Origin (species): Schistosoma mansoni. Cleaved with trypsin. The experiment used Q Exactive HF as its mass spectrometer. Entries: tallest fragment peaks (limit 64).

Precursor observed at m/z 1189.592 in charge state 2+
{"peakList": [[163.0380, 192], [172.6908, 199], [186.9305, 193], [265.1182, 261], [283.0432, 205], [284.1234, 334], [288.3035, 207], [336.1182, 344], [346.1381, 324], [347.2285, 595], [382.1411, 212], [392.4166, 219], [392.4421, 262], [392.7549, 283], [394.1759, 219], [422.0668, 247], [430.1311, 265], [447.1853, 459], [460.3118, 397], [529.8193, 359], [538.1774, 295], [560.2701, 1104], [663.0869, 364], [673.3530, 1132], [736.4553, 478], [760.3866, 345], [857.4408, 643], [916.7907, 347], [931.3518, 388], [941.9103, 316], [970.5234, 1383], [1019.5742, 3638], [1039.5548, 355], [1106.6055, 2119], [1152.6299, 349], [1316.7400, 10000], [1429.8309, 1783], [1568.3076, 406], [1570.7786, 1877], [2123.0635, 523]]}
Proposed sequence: SDGYDFTYLPLSPGEYLISIK
Probability correct: 0.90
Competing matches: nothing close
Modified residues: none; Formula: C112H164N22O35; Calculated monoisotopic mass: 2377.1729 Da; Matched intensity: 69%; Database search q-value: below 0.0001; Order not shown by the fragments: S1-D5, F6-Y8, P10-L11, P13-E15, Y16-L17, S19-K21
Assignments:
TY internal: 265.1182
PGE internal: 284.1234
DGY internal: 336.1182
y3: 347.2285
PGEY internal: 447.1853
y4: 460.3118
b5: 538.1774
PGEYL internal: 560.2701
PGEYLI internal: 673.3530
y6: 736.4553
b8-H2O: 931.3518
y9: 1019.5742
y10: 1106.6055
y12: 1316.7400
y13: 1429.8309